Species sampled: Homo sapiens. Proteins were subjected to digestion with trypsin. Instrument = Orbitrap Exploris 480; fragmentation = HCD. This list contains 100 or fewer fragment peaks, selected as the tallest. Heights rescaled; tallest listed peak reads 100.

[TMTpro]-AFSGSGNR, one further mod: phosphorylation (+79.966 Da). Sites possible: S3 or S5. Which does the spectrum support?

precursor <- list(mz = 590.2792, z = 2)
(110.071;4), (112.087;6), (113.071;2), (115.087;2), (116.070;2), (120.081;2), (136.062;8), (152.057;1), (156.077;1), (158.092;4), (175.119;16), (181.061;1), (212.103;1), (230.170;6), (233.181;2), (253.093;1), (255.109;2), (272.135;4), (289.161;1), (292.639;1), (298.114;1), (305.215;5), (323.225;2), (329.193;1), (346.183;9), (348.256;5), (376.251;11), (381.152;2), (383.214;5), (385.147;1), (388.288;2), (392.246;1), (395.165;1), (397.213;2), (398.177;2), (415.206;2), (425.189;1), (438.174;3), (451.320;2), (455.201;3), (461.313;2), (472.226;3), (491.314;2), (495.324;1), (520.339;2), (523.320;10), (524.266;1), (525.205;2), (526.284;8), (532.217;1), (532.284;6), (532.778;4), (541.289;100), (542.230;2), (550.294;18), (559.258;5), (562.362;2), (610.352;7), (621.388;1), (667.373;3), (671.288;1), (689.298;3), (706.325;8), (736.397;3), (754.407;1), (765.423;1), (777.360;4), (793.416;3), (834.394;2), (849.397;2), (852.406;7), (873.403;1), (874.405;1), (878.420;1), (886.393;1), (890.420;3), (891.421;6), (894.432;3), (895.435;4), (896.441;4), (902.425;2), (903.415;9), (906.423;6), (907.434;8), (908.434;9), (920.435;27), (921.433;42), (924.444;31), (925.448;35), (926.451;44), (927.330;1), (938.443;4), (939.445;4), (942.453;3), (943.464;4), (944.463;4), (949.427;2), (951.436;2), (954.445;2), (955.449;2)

Supporting ion data: b3 at 610.352 and b4 at 667.373. Fit: S5, not S3. The position is S5, as in [TMTpro]-AFSGS[Phospho]GNR.

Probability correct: 0.99
Annotated peaks: 541.29 is precursor-H3PO4 2+ | 175.12 is y1 | 376.25 is b1 | 523.32 is b2 | 346.18 is y3 | 706.33 is y7-H3PO4 | 610.35 is b3 | 112.09 is Imm-R-NH3 | 559.26 is y6-H3PO4 | 305.22 is whole tag | 348.26 is a1 | 158.09 is y1-NH3 | 272.14 is y2-NH3 | 736.40 is b5-H3PO4 | 793.42 is b6-H3PO4 | 472.23 is y5-H3PO4 | 667.37 is b4 | 415.21 is y4-H3PO4 | 120.08 is Imm-F | 289.16 is y2 | 495.32 is a2